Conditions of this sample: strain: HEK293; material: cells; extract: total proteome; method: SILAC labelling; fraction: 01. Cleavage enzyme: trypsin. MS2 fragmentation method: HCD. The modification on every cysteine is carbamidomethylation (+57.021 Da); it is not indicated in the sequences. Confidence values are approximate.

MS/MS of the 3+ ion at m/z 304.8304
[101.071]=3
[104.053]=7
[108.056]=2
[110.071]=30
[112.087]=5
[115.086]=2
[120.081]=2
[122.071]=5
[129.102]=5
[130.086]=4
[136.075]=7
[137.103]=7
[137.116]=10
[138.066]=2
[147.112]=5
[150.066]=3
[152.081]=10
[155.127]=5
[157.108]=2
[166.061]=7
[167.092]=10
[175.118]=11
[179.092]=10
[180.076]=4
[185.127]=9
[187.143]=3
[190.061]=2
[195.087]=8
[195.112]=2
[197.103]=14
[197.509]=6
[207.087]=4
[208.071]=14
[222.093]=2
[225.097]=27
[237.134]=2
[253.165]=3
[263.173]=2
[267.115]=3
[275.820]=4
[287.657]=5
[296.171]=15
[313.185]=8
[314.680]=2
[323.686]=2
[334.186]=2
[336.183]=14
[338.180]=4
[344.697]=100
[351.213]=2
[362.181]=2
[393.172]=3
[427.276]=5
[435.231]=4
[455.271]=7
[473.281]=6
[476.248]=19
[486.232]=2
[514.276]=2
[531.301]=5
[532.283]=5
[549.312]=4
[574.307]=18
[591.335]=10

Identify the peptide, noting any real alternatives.
1) SHPPRYR - 0.90

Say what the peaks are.
H immonium 110.071, R-NH3 immonium 112.087, Y immonium 136.075, y1-H2O 157.108, y1 175.118, int. PP 195.112, a2 197.103, b2-H2O 207.087, b2 225.097, y6(3+) 275.820, y4-NH3(2+) 287.657, y4(2+) 296.171, y5-NH3(2+) 336.183, y2 338.180, y5(2+) 344.697, int. PPR 351.213, int. PPRY 514.276, y4-NH3 574.307, y4 591.335